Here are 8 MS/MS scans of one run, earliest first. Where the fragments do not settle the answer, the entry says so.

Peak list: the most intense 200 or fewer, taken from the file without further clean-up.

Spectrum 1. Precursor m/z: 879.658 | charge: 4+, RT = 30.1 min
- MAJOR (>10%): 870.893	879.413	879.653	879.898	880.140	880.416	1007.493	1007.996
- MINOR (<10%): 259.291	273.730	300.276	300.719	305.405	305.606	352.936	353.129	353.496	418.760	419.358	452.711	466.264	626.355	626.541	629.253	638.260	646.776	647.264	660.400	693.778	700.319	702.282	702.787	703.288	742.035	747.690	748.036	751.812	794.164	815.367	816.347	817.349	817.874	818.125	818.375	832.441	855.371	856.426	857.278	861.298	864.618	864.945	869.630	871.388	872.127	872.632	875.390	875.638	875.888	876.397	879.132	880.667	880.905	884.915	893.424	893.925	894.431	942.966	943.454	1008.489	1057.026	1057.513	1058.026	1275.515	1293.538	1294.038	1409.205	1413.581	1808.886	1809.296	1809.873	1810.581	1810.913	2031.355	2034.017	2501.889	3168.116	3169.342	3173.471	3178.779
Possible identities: unknown

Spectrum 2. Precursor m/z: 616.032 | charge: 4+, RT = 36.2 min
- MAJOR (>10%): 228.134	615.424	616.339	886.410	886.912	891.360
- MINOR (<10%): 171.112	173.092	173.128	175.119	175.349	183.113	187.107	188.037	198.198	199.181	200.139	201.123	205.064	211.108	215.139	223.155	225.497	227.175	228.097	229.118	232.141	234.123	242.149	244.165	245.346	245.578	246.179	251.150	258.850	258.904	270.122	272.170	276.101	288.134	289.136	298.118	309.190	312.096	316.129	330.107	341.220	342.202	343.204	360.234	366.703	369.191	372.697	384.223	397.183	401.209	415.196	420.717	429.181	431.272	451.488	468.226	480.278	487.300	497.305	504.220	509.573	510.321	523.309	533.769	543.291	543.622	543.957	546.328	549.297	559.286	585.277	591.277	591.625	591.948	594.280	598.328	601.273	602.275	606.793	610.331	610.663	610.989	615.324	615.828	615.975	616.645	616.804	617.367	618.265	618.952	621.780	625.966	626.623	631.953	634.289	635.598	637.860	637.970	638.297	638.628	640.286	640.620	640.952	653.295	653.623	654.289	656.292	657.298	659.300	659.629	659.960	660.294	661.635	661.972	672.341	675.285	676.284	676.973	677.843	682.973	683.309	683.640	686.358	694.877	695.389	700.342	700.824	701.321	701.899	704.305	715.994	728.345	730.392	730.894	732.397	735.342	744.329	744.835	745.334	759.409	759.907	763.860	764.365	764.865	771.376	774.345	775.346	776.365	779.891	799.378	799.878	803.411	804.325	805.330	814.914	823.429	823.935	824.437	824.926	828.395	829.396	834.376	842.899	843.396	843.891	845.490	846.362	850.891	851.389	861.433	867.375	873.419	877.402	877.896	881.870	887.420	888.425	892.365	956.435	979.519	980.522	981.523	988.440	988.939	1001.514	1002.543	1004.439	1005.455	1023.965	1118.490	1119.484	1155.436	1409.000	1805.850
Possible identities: not identified

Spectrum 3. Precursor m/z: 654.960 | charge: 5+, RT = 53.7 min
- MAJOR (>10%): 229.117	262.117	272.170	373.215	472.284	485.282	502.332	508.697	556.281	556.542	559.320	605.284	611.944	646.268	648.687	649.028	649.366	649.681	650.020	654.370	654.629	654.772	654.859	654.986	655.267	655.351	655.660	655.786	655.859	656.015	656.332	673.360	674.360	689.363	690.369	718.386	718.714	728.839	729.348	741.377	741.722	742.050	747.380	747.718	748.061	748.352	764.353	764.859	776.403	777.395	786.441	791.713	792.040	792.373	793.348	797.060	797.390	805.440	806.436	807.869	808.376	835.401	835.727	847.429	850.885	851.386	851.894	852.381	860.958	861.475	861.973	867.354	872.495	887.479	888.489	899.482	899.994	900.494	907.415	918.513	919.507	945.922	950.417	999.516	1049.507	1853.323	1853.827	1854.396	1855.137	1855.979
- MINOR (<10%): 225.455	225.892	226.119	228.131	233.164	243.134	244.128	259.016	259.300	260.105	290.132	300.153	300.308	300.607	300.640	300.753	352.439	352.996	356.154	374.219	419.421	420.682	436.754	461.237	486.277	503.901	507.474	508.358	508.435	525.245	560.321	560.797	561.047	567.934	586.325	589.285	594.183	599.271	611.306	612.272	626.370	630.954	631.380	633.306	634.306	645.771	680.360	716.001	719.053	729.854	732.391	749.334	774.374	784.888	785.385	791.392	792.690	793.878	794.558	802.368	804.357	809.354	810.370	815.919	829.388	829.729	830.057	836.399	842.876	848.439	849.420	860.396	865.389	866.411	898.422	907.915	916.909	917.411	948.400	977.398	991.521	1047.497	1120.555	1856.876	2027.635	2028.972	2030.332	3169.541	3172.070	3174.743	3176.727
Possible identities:
  KDPLTNKAPEKPLHEVPSGNSLLSSETILR (high, 90%)
Intensity explained: 9% | Source protein: SH3 domain-containing kinase-binding protein 1 (SH3KBP1, Q96B97)
Labelled peaks:
y4: 502.332
y5: 631.380
y7: 805.440
y8: 918.513
b2: 244.128
b16^2: 899.482
b18^2: 991.521
b19^3: 680.360
b20^3: 718.386
b21^3: 747.380
b2-H2O: 226.119
b20^3 iso1: 718.714
b20^3 iso2: 719.053
b21^3 iso1: 747.718
y7 iso1: 806.436

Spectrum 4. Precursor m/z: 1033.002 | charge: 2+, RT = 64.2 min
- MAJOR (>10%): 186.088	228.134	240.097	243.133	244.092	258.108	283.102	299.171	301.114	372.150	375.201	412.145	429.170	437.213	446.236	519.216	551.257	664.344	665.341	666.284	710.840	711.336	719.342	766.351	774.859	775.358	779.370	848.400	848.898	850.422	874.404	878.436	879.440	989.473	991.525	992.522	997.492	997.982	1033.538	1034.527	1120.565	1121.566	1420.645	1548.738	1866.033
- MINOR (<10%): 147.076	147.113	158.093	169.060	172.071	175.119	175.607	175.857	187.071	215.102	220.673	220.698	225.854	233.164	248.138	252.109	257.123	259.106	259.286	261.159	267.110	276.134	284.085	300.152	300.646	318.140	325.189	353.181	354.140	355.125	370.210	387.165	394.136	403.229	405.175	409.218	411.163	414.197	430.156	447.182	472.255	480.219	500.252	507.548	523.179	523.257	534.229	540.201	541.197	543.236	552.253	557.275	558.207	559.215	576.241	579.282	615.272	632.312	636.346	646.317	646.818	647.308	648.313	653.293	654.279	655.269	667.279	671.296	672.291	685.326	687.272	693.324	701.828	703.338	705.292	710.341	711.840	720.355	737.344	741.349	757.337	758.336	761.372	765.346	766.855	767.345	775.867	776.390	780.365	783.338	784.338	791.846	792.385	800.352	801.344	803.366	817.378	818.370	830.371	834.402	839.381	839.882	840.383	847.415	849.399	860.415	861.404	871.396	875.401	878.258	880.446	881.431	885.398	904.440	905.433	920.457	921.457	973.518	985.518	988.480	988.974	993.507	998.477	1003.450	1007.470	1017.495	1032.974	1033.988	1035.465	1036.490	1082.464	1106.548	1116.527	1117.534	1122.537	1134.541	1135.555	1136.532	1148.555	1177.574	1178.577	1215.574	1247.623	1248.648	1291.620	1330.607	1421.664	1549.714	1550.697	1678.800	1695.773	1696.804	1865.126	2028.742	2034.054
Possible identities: no confident match

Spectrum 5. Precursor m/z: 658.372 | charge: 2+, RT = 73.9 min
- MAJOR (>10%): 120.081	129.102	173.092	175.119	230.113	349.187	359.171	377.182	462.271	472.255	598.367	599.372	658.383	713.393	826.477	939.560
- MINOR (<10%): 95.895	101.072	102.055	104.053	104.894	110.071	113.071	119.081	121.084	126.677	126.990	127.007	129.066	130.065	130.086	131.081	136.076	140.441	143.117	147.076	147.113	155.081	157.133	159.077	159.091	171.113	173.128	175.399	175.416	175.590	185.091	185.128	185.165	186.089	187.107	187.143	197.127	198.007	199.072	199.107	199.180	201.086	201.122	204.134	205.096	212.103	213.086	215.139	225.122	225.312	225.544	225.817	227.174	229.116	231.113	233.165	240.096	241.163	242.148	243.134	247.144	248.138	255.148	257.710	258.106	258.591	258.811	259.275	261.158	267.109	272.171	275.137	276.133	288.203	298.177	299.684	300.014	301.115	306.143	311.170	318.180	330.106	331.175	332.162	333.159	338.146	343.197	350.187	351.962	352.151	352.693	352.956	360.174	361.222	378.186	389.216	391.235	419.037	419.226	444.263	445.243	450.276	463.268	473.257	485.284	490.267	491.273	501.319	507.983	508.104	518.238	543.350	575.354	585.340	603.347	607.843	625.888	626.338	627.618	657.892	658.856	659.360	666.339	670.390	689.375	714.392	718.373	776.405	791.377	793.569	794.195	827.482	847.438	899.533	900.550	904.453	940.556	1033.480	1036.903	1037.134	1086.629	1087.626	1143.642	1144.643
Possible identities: none found

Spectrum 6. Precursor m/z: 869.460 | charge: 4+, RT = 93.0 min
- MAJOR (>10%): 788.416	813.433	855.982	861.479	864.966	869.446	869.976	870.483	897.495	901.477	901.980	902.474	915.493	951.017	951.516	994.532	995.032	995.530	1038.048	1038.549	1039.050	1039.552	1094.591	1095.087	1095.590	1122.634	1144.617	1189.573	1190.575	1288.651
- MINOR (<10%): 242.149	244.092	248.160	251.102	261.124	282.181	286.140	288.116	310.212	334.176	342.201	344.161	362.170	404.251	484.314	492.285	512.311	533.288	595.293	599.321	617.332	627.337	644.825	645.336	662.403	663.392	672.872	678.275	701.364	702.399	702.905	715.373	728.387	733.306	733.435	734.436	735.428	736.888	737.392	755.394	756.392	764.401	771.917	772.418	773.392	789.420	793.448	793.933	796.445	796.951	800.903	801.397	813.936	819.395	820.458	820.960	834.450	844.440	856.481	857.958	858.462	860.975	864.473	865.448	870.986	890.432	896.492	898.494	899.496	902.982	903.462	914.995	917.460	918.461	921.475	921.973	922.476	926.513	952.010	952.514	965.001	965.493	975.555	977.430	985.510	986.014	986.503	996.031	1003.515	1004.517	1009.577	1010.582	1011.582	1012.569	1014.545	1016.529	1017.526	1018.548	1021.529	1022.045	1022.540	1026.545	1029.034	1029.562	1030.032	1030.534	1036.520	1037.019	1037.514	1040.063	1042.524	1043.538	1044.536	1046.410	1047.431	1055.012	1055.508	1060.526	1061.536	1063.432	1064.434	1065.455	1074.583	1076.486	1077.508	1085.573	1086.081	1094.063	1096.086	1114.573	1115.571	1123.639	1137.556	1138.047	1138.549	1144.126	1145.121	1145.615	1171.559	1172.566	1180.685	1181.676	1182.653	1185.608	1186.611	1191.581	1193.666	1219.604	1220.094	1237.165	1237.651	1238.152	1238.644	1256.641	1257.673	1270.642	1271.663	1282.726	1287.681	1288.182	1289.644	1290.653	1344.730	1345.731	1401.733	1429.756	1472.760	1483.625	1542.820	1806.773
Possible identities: unidentified

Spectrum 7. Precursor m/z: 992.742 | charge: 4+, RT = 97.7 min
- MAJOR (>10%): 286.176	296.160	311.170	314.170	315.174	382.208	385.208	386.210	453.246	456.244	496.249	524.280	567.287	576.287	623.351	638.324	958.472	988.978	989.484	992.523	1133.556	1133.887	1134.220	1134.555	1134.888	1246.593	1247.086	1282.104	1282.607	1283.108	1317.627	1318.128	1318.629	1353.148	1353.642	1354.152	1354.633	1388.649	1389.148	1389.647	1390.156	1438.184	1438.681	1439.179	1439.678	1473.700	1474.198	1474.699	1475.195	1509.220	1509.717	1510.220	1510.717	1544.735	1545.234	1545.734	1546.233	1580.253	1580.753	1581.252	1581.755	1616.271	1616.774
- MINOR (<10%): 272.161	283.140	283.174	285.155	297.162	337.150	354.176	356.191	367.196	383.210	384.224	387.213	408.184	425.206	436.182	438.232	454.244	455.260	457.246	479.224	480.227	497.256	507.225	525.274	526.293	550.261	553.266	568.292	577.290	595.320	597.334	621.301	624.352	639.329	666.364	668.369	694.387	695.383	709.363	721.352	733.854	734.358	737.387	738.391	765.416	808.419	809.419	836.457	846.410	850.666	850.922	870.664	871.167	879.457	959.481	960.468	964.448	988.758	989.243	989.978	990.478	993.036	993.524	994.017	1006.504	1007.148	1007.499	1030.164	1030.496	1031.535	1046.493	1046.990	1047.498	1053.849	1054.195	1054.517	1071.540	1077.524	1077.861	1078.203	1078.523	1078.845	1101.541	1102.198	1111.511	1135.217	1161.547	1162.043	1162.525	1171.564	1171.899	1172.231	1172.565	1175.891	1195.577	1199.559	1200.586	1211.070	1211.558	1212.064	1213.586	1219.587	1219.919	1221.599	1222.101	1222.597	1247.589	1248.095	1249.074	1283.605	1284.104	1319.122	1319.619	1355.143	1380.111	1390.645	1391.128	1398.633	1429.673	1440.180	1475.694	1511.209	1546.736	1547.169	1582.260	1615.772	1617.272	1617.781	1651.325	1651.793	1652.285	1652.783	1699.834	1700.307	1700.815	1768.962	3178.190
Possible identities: unknown

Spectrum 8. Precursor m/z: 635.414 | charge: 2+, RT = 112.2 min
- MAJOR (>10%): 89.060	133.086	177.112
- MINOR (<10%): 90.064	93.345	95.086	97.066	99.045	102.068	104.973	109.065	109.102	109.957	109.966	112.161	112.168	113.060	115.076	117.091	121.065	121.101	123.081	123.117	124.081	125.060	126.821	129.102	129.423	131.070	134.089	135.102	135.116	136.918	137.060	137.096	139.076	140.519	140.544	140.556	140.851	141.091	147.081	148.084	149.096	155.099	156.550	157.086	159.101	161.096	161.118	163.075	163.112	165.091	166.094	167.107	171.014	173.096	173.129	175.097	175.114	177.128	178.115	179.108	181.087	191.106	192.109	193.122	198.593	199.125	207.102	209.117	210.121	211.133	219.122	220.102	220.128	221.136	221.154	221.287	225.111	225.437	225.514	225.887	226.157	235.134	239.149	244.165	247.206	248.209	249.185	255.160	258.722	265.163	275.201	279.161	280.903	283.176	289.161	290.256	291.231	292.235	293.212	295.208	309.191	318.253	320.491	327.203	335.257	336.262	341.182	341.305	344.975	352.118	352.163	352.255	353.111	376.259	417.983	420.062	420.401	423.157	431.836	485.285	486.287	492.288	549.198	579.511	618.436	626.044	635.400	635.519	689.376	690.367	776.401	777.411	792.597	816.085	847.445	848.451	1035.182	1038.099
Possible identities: none found

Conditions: Sample organism: Homo sapiens. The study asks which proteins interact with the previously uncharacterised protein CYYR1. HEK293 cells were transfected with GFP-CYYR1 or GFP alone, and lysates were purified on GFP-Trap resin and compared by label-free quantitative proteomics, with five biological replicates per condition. Conditions of this sample: strain: HEK293; material: cell lysate; extract: GFP-Trap affinity pull-down. Proteins were proteolysed with trypsin. MS/MS on Q Exactive HF-X, fragmentation by HCD.